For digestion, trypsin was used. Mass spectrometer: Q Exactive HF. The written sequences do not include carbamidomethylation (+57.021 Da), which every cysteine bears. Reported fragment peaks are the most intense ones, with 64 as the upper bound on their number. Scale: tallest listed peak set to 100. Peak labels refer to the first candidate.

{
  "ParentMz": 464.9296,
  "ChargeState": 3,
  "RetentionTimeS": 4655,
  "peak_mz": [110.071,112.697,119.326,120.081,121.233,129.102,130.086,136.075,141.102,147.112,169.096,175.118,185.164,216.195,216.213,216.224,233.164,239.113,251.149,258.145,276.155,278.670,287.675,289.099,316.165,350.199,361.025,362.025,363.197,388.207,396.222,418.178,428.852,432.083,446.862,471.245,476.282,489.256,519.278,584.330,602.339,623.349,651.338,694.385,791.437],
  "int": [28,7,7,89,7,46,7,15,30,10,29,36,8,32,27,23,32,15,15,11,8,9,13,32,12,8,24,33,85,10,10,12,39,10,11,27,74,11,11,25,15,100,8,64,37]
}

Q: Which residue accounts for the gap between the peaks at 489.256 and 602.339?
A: For a gap of 113.083, the match is leucine or isoleucine (L/I), with residue mass 113.084.

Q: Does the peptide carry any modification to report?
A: No modifications to list.

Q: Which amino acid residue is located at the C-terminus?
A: R = arginine.

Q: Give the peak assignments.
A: 175.118: y1+ +R; 363.197: y3+ +TS; 476.282: y4+ +I; 623.349: y5+ +F; 694.385: y6+ +A; 791.437: y7+ +P; 396.222: y7++; 251.149: b2+ +LH; 388.207: b3+ +H; 489.256: b4+ +T; 602.339: b5+ +L; 350.199: b6++ +P; 471.245: b4-H2O+; 584.330: b5-H2O+; 141.102: int. PA-CO; 169.096: int. PA; 239.113: int. HT; 316.165: int. PAF; 110.071: imm H; 120.081: imm F

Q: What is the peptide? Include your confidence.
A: {"LHHTLPAFITSR": "99%"}